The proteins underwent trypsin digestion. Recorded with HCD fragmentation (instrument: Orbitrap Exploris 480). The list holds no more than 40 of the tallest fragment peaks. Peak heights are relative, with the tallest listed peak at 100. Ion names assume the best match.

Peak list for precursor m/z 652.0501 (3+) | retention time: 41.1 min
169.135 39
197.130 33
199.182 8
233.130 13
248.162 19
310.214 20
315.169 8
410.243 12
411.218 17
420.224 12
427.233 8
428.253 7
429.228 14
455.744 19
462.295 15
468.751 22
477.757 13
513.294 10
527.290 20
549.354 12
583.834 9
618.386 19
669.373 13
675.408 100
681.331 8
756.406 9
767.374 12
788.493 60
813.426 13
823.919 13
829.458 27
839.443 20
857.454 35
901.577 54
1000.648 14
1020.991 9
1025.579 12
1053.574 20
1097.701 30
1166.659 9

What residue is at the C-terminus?
Lysine (K)

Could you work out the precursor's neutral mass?
Using (m/z − 1.00728) × 3, the mass is 1953.128 Da.

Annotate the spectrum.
[(248.162, "y2"), (462.295, "y4"), (618.386, "y6"), (675.408, "y7"), (788.493, "y8"), (901.577, "y9"), (1000.648, "y10"), (1097.701, "y11"), (549.354, "y11 2+"), (669.373, "b6"), (756.406, "b7"), (857.454, "b8"), (429.228, "b8 2+"), (477.757, "b9 2+"), (1053.574, "b10"), (527.290, "b10 2+"), (1166.659, "b11"), (583.834, "b11 2+"), (839.443, "b8-H2O"), (420.224, "b8-H2O 2+"), (468.751, "b9-H2O 2+"), (829.458, "a8"), (1025.579, "a10"), (169.135, "internal PV-CO"), (197.130, "internal PV"), (310.214, "internal PVL"), (315.169, "internal GGVT")]

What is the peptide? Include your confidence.
RKPSAESTPVLLGGVTITK, 0.99

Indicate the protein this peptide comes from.
RE1-silencing transcription factor-like isoform X4 (LOC113493546, A0A7E5VGK3), residues 573 to 591.